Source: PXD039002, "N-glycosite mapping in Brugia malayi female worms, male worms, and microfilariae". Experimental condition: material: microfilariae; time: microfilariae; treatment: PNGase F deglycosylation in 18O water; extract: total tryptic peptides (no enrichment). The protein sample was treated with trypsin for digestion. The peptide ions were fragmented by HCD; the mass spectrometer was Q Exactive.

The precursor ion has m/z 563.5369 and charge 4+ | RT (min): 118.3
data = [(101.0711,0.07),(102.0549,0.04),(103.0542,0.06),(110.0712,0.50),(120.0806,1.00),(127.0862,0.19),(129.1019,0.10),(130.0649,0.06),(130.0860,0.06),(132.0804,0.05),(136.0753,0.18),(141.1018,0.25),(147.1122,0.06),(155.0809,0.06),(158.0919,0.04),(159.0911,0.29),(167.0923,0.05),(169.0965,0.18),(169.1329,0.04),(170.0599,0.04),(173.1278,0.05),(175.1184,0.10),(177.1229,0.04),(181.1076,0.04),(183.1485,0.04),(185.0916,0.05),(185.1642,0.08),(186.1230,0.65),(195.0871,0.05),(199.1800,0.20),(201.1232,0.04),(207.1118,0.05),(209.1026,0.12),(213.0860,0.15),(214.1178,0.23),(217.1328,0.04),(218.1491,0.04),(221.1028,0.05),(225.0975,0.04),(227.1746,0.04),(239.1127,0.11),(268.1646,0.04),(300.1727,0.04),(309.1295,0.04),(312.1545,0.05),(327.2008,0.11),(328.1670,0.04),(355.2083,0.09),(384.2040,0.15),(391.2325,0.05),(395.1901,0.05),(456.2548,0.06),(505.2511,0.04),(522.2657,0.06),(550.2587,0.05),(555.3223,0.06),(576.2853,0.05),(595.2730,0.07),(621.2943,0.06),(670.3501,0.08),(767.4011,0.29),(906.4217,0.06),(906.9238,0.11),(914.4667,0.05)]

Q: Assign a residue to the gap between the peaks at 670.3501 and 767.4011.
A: The spacing of 97.0510 matches proline (P), whose residue mass is 97.0528.

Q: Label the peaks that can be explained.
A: 147.11 y1 | 218.15 y2 | 355.21 y3 | 456.25 y4 | 555.32 y5 | 670.35 y6 | 767.40 y7 | 384.20 y7 2+ | 914.47 y8 | 906.42 y16 2+ | 214.12 b2 | 327.20 b3 | 129.10 y1-H2O | 130.09 y1-NH3 | 201.12 y2-NH3 | 186.12 a2 | 181.11 int(HA-CO) | 185.09 int(PD-CO) | 199.18 int(II-CO) | 209.10 int(HA) | 213.09 int(PD) | 221.10 int(TH-H2O) | 225.10 int(HS) | 227.17 int(II) | 239.11 int(TH) | 309.13 int(GNH) | 312.15 int(PDV) | 550.26 int(PDVTH) | 621.29 int(PDVTHA) | 101.07 Imm-Q | 110.07 Imm-H | 120.08 Imm-F | 159.09 Imm-W | 906.92 y16 2+ M+1

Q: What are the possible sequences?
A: NVIIWGNHSSTQFPDVTHAK
Confidence: 0.99
Alternative assignments: none in contention

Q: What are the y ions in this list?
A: y1, y2, y3, y4, y5, y6, y7, y8 and y16.

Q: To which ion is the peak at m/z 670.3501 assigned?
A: m/z 670.3501 corresponds to y6, i.e. the last 6 residues (DVTHAK), charge 1+.

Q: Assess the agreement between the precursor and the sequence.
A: The error is +0.1 ppm relative to the theoretical m/z of 563.5368.